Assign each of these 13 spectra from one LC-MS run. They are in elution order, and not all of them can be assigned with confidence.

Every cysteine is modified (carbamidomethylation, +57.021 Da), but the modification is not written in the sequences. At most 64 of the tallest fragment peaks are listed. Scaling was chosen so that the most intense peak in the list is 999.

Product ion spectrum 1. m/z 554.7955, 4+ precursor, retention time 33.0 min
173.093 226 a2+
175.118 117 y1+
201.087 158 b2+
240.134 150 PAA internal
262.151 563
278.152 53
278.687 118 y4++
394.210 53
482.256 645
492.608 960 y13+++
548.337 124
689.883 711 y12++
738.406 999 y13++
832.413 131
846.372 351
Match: AEQPAAATPPADQPAKDKPRR as its M+1 isotope
Estimated probability: 0.90
Organism: Pseudomonas putida
Neutral mass: 2215.153 Da (M+1 peak)

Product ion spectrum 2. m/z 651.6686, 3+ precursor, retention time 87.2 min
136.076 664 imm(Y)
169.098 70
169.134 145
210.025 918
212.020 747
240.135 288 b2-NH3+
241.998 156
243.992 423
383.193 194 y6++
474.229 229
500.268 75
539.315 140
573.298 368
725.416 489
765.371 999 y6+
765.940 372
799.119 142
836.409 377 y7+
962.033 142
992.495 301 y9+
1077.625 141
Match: QKANQNLYGVAPYQETK as its M+1 isotope
Estimated probability: 0.60
Neutral mass: 1951.984 Da (M+1 peak)

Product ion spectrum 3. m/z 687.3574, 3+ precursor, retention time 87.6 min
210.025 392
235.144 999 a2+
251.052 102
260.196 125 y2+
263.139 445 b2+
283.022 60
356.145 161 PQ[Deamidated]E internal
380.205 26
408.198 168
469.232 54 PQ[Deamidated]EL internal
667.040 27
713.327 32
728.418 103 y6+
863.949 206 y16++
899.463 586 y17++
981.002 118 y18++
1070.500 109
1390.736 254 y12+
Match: VYAGAAHPHTAQQPQ[Deamidated]ELKI
Estimated probability: 0.80
Neutral mass: 2059.050 Da

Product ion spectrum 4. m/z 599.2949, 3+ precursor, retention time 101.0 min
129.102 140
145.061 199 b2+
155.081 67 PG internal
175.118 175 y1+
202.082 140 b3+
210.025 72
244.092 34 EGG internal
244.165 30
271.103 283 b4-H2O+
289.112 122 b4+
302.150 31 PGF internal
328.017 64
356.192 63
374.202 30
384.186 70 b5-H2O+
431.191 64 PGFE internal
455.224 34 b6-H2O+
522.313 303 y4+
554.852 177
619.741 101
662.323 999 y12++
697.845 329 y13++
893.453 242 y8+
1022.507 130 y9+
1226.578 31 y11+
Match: SGGSIAPGFEGGQQ[Deamidated]PLHR
Estimated probability: 0.50
Other candidates: SGGSIAPGFEGGQ[Deamidated]QPLHR, probability 0.45
Too few site-determining ions to place the modification firmly.
Organism: Pseudomonas putida
Neutral mass: 1794.863 Da

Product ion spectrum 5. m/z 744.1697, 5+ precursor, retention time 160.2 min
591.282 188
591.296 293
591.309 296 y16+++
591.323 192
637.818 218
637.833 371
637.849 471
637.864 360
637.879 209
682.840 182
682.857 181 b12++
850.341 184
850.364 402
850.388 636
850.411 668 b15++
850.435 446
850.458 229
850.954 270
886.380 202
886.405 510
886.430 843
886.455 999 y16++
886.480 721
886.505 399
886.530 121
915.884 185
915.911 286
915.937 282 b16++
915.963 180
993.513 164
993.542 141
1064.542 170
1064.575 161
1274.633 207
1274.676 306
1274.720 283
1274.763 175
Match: RTEILNASHDLNYGDMIPEEERVVTISHGGYAK as its M+2 isotope
Estimated probability: 0.60
Neutral mass: 3715.812 Da (M+2 peak)

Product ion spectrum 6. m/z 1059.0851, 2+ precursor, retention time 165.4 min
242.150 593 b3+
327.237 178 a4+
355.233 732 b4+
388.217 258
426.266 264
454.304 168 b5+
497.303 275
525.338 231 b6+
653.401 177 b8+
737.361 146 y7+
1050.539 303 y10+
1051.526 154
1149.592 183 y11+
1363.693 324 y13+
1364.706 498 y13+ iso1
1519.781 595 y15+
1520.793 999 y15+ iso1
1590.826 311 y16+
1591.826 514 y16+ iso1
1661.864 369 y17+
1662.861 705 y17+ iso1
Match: VAALVAAGVDVVVVDTAHGHSK as its M+2 isotope
Estimated probability: 0.90
Organism: Pseudomonas putida
Neutral mass: 2116.156 Da (M+2 peak)

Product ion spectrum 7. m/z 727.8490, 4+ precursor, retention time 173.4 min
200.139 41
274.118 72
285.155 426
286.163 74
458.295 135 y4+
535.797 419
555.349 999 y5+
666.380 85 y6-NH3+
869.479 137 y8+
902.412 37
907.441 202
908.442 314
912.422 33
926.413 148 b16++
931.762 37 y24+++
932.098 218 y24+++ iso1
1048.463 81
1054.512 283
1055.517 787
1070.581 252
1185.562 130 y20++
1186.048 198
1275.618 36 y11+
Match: IAQSHPMGYSQFHFGYWGEQPPTLK as its M+2 isotope
Estimated probability: 0.90
Organism: Pseudomonas putida
Neutral mass: 2907.367 Da (M+2 peak)

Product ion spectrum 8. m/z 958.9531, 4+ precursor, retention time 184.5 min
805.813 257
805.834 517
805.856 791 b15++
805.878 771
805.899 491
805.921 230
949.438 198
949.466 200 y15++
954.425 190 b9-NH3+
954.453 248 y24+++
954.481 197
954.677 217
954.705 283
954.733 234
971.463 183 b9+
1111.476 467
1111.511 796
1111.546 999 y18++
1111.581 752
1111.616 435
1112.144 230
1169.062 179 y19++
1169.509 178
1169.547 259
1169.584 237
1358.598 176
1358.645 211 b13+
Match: GVRPDMVTDQTSAHDPLNGYLPAGWTWEQYRDR as its M+1 isotope
Estimated probability: 0.55
Neutral mass: 3831.783 Da (M+1 peak)

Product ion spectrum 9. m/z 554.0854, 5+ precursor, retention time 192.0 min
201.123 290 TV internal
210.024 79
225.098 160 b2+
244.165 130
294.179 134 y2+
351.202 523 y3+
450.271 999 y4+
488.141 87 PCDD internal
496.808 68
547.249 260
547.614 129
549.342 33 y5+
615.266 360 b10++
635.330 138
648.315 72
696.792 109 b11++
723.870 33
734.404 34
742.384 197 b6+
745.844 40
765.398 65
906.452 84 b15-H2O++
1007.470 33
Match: SHKIEFPCDDYPIKVIGDTVVGFK as its M+2 isotope
Estimated probability: 0.90
Organism: Pseudomonas putida
Neutral mass: 2765.391 Da (M+2 peak)

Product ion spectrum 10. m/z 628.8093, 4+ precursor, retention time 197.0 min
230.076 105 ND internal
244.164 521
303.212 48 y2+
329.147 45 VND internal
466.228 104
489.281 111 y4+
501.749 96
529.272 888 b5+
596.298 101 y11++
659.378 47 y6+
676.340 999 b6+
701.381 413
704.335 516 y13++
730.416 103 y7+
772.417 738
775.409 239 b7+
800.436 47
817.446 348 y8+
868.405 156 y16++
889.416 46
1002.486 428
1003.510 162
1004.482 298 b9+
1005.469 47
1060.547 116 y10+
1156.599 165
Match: RTVGDFVNDVSEMGWSAAVADRK as its M+2 isotope
Estimated probability: 0.99
Organism: Pseudomonas putida
Neutral mass: 2511.208 Da (M+2 peak)

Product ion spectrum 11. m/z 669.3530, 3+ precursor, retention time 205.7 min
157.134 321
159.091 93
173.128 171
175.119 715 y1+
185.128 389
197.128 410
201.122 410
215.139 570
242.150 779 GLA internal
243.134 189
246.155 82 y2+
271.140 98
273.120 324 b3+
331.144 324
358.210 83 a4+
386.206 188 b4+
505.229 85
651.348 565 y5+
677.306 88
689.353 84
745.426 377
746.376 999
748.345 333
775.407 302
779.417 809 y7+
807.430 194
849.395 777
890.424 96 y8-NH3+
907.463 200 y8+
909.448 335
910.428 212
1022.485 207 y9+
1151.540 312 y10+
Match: SANILGLAIEDQGAYEIAR as its M+2 isotope
Estimated probability: 0.99
Organism: Pseudomonas putida
Neutral mass: 2005.037 Da (M+2 peak)

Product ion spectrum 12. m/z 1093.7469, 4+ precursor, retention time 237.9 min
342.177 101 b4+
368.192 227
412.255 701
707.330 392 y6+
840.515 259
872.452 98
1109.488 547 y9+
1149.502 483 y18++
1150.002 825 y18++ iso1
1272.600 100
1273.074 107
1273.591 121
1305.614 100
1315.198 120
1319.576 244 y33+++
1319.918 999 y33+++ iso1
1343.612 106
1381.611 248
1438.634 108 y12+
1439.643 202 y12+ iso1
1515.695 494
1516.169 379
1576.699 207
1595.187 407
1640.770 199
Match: AGVNAGSMIMIHGTPINDEYPEWYFHTLDWTDGCIAMR as its M+3 isotope
Estimated probability: 0.55
Neutral mass: 4370.958 Da (M+3 peak)

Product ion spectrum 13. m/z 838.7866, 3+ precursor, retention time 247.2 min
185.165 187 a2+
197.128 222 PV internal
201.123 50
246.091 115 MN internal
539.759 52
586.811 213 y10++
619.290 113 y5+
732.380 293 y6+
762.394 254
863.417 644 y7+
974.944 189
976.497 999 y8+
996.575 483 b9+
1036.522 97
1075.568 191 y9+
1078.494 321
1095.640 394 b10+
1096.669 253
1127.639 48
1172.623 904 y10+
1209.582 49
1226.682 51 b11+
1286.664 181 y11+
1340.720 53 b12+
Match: LVQALKDVEVMNPVIMLDEIDK as its M+2 isotope
Estimated probability: 0.90
Organism: Pseudomonas putida
Neutral mass: 2513.338 Da (M+2 peak)

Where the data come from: Sample organism: Pseudomonas putida KT2440. Digest: trypsin. The instrument in this experiment was LTQ Orbitrap XL.